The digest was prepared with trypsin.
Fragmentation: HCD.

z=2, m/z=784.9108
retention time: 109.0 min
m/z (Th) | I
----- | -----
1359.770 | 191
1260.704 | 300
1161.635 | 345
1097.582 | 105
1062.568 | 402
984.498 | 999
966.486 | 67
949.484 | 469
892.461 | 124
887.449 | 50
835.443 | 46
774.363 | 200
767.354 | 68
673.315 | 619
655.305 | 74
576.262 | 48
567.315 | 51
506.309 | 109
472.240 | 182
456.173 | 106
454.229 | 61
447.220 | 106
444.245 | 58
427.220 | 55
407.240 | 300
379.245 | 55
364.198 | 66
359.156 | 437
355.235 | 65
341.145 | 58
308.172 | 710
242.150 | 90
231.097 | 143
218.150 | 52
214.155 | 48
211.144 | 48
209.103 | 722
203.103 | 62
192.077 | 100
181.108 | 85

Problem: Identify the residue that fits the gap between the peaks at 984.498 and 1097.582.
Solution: That is a gap of 113.084, so it matches leucine or isoleucine (L/I) (residue mass 113.084).

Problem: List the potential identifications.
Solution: TEQLLPITPEGGDAK
Posterior probability: 0.99

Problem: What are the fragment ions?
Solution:
218.150 y2
447.220 y5
576.262 y6
673.315 y7
774.363 y8
887.449 y9
984.498 y10
1097.582 y11
231.097 b2
359.156 b3
472.240 b4
655.305 y7-H2O
966.486 y10-H2O
341.145 b3-H2O
454.229 b4-H2O
567.315 b5-H2O
203.103 a2
444.245 a4
211.144 int. LP
214.155 int. QL-CO
242.150 int. QL
355.235 int. QLL
456.173 int. PEGGD
Likely interfering peptide: AHVVVIGGGFGGATVAR/2 at m/z 784.44, with b2 209.103, b3 308.172, b4 407.240, b5 506.309, y9 835.443, y10 892.461, y11 949.484, y12 1062.568, y13 1161.635, y14 1260.704, y15 1359.770